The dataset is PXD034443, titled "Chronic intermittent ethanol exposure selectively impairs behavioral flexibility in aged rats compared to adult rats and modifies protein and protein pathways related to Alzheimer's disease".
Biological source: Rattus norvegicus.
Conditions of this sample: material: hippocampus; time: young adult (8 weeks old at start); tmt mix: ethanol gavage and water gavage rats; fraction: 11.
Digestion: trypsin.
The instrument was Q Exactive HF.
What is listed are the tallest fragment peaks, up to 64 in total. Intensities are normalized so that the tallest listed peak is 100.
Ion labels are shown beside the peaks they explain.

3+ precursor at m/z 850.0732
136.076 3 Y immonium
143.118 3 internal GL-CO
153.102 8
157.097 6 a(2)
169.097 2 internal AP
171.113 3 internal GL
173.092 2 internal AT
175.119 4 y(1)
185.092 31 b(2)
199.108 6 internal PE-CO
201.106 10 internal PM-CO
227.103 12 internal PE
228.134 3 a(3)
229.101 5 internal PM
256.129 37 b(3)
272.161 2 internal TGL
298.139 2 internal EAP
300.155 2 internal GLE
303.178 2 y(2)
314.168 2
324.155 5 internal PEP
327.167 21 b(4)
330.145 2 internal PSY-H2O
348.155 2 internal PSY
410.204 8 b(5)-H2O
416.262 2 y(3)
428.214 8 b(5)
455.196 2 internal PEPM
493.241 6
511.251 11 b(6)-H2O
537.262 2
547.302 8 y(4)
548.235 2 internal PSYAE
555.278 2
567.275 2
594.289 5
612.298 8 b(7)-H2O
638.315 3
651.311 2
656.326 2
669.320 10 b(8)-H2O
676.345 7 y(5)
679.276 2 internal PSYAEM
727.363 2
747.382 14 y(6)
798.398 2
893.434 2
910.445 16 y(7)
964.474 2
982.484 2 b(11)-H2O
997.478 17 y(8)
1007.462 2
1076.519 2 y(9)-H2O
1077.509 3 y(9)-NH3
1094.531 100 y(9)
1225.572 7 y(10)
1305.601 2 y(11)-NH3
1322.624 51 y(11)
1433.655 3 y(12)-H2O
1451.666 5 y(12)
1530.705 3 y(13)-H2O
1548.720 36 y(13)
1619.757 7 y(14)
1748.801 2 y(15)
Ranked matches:
1. [+42.0106]-AAAATTTGLEAPEPMPSYAEMLQR [confident]
Formula: C109H174N28O38S2 | Mass error: -0.3 ppm | Backbone bonds with an ion: 19 of 23 | Protein: Growth differentiation factor 1 (Cers1, Q1HL14) | Order not shown by the fragments: A1-A2, T6-L9